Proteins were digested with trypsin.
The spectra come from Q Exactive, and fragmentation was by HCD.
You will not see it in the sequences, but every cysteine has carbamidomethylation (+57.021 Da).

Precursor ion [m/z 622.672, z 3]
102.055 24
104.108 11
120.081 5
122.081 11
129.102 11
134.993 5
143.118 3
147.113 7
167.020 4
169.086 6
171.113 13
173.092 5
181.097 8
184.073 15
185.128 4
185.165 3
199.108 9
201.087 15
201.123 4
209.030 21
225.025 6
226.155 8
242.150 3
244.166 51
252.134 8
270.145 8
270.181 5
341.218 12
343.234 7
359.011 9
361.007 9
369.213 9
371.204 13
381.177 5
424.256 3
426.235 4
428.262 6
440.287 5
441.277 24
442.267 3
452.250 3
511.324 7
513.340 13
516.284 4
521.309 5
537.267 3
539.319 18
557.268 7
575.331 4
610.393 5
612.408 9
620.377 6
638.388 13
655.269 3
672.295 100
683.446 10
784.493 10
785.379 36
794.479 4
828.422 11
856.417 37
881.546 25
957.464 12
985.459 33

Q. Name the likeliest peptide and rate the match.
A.
* RVDGEDIAEPTAVGLVPK (0.99)

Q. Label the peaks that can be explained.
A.
mz,ion
102.055,imm(E)
120.081,b2-NH3++
129.102,y1-H2O
143.118,int. AV-CO
147.113,y1
171.113,int. AV
173.092,int. TA
181.097,int. PT-H2O
185.128,int. IA
199.108,int. PT
201.087,int. AE
226.155,y2-H2O
244.166,y2
252.134,int. PTA-H2O
270.145,int. PTA
270.181,int. VGL
341.218,int. AVGL
343.234,y3
369.213,int. PTAV
371.204,b3
426.235,int. PTAVG
441.277,y9++
513.340,y5
539.319,int. PTAVGL
557.268,b5
612.408,y6
655.269,b6-NH3
672.295,b6
683.446,y7
784.493,y8
785.379,b7
828.422,a8
856.417,b8
881.546,y9
957.464,a9
985.459,b9

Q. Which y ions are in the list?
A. y1, y2, y3, y5, y6, y7, y8 and y9.

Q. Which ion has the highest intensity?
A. m/z 672.295 represents b6, namely the first 6 residues (RVDGED), charge 1+.

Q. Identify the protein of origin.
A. Uncharacterized protein (BOX15_Mlig007627g1, A0A267ENW8), residues 554 to 571; number of other genes with the same peptide: 2.

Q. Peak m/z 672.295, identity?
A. The annotation at m/z 672.295 is b6, which stands for the first 6 residues (RVDGED), charge 1+.